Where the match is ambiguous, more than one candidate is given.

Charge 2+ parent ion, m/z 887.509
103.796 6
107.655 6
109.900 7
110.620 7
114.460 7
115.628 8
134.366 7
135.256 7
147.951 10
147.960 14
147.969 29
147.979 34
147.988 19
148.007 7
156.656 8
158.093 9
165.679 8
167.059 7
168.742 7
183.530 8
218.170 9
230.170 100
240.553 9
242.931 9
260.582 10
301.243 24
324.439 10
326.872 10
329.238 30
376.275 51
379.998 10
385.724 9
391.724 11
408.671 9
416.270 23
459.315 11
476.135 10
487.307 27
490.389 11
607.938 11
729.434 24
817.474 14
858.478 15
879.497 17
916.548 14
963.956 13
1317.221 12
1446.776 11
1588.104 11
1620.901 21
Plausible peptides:
  [TMT6plex]-VSAIEEVNNNVK[TMT6plex] - 0.99
Modified residues: a TMT 6/10/11-plex tag on the N-terminus and a TMT 6/10/11-plex tag on K12 | Calculated mass: 1773.0038 Da | Intensity explained: 44% | Bonds covered: 7 of 11 | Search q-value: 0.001 | Source protein: Golgi associated, gamma adaptin ear containing, ARF binding protein 1 (GGA1, A0A8P0P3E4) | Position in protein: 257-268 | Species: Canis lupus | Order not fixed by the main ion series: I4-E5, N8-V11
Ions assigned: {"376.28": "y1+", "817.47": "y5+", "916.55": "y6+", "329.24": "b1+", "416.27": "b2+", "487.31": "b3+", "729.43": "b5+", "858.48": "b6+", "301.24": "a1+", "459.32": "a3+", "230.17": "intact tag"}

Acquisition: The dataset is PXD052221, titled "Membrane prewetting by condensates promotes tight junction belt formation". The sample was prepared from Canis lupus familiaris. APEX2 biotin-phenol labelling, SP3 digestion with trypsin, TMT10plex labelling, high-pH fractionation into 6 fractions, nanoLC on Orbitrap Fusion Lumos, data-dependent acquisition. Conditions of this sample: strain: MDCK-II. Protease used: trypsin. MS used: Orbitrap Fusion Lumos.